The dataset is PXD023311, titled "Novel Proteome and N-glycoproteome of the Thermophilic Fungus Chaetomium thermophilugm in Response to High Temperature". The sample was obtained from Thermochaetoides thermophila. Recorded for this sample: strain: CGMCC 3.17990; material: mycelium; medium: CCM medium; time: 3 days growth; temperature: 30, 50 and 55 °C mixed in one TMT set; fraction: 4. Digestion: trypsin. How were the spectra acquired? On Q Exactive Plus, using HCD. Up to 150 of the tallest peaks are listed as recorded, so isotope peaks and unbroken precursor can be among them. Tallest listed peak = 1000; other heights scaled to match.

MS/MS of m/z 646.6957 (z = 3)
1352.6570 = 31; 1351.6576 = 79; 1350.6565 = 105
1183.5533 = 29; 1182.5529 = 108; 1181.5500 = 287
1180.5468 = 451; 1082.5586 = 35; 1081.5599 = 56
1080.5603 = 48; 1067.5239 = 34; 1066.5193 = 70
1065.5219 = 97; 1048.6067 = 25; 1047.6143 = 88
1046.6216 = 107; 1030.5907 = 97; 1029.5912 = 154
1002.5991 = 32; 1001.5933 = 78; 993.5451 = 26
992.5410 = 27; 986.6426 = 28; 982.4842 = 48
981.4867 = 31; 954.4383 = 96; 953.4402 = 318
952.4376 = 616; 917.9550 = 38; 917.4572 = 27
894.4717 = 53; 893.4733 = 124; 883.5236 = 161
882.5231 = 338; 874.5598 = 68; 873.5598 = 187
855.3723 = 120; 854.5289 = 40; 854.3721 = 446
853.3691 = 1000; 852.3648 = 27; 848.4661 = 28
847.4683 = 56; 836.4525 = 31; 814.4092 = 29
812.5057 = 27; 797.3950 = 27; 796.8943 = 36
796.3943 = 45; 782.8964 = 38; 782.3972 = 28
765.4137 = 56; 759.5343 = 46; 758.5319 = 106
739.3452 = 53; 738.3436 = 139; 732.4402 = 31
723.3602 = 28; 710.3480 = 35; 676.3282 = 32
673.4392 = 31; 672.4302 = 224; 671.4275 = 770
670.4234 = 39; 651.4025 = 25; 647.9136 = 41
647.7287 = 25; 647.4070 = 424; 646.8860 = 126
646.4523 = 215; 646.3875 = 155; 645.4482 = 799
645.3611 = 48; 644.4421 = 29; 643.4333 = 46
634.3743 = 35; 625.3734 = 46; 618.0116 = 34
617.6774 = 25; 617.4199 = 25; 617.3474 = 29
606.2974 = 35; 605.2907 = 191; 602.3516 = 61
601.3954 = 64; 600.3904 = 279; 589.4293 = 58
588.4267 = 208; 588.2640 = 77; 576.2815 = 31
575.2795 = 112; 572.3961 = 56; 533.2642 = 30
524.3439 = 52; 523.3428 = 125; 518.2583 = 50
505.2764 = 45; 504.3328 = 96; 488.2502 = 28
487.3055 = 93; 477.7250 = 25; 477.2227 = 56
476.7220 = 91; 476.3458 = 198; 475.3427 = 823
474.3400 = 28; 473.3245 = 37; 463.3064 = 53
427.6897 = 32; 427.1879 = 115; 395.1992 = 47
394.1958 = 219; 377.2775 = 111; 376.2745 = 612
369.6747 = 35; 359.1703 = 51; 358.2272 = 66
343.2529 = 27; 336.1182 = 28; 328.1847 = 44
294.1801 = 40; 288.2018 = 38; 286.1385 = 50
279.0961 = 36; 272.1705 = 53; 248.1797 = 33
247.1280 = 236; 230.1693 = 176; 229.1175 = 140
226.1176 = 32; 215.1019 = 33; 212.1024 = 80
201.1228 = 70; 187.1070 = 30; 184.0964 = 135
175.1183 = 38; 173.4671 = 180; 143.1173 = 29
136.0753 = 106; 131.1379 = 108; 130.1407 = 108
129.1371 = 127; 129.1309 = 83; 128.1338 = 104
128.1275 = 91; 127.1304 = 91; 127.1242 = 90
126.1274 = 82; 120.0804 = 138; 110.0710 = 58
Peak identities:
126.1274  reporter
127.1242  reporter
127.1304  reporter
128.1275  reporter
128.1338  reporter
129.1309  reporter
129.1371  reporter
130.1407  reporter
131.1379  reporter
136.0753  imm Y
187.1070  int DV-CO
201.1228  int ID-CO
215.1019  int DV
229.1175  int ID
230.1693  intact tag
279.0961  int YD
286.1385  int DLG
328.1847  int DVI
336.1182  int GYD
358.2272  b(1)
376.2745  y(1)
377.2775  y(1) 13C
475.3427  y(2)
476.3458  y(2) 13C
518.2583  b(2)
575.2795  b(3)
576.2815  b(3) 13C
588.4267  y(3)
589.4293  y(3) 13C
710.3480  a(4)
738.3436  b(4)
739.3452  b(4) 13C
758.5319  y(5)
759.5343  y(5) 13C
853.3691  b(5)
854.3721  b(5) 13C
855.3723  b(5) 13C2
873.5598  y(6)
874.5598  y(6) 13C
952.4376  b(6)
953.4402  b(6) 13C
954.4383  b(6) 13C2
986.6426  y(7)
1065.5219  b(7)
1066.5193  b(7) 13C
1067.5239  b(7) 13C2
1180.5468  b(8)
1181.5500  b(8) 13C
1182.5529  b(8) 13C2
1183.5533  b(8) 13C3
1350.6565  b(10)
1351.6576  b(10) 13C
1352.6570  b(10) 13C2
Best hit: (tmt)-QC(cam)GYDVIDLGIVK(tmt)
Estimated probability: 99%
Elemental formula: C81[13C]8H146N18[15N]2O25S
Calculated mass: 1937.0698 Da
Precursor mass error: -2.3 ppm
Share of listed intensity explained: 50%
Cleavages seen: 11 of 12
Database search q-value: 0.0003
Protein: MoaB/Mog domain-containing protein (CTHT_0034580, G0S6E0)
Residues: 486-498
Species: Chaetomium thermophilum
Order taken from the database: L9-G10